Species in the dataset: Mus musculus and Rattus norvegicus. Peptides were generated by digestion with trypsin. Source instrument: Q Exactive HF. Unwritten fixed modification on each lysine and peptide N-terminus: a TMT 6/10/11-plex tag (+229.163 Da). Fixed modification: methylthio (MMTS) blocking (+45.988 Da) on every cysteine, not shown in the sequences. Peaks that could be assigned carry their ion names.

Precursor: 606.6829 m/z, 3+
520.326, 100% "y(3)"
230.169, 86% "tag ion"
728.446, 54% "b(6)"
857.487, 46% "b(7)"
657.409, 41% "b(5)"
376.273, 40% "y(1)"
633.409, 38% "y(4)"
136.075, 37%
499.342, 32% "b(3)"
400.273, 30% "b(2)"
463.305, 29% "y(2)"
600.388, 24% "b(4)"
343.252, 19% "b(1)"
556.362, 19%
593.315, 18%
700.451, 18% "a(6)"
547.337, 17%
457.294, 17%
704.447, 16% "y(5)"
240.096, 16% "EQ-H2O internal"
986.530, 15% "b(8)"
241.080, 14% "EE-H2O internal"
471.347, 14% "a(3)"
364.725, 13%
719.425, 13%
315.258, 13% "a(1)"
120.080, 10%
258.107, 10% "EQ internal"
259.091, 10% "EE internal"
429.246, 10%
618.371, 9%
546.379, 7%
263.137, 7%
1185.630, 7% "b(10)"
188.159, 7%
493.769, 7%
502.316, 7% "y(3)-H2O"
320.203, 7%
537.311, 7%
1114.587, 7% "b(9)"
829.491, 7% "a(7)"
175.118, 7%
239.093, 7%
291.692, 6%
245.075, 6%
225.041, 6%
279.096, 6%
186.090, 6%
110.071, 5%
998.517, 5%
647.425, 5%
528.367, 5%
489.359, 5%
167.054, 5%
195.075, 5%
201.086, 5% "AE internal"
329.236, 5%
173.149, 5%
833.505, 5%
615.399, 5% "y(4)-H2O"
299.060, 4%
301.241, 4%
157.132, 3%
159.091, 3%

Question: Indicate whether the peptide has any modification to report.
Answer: None.

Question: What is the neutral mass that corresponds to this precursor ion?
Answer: In daltons, 1817.027, from (m/z − 1.00728) × 3.

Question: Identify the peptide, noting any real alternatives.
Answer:
* LGVTGAEEQALGSK 99%